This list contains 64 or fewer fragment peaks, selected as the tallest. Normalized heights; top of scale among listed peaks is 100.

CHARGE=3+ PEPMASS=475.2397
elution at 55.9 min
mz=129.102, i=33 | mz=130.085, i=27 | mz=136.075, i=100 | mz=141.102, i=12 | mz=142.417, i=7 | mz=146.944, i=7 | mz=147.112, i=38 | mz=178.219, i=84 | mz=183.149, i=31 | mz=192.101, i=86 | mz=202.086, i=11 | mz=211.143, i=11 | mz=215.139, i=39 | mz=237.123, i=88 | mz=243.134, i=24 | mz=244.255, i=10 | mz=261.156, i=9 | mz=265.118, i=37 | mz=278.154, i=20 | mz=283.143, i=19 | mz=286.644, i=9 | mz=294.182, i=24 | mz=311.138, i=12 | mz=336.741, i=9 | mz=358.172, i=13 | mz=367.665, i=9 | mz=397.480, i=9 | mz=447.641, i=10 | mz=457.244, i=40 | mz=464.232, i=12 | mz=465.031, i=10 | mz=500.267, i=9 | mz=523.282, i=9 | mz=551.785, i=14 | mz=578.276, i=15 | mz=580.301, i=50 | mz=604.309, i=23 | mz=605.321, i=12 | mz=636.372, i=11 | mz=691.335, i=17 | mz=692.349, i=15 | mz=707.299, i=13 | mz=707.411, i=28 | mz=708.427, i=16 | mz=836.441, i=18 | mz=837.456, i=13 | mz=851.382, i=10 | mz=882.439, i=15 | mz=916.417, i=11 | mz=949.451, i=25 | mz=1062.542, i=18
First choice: YTPLK[GG]ENWMK
Confidence: 99%
Modified residues: a diglycine remnant of ubiquitin on K5
Formula: C65H98N16O18S
Error: +0.5 ppm
Explained intensity: 42%
Bond coverage: 7 of 9
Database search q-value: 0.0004
Species: Homo sapiens
Neutral mass: 1422.697 Da
Fragment annotation: y1-H2O (129.102); y1-NH3 (130.085); imm Y (136.075); y1 (147.112); a2 (237.123); b2 (265.118); y2 (278.154); b4-H2O (457.244); y3 (464.232); y4 (578.276); y8++ (580.301); y6 (949.451); y7 (1062.542)

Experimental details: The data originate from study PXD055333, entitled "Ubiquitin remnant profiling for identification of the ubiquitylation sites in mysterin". Sample source (organism): Homo sapiens. The proteins underwent trypsin digestion. Instrument: Orbitrap Fusion Lumos; fragmentation: HCD.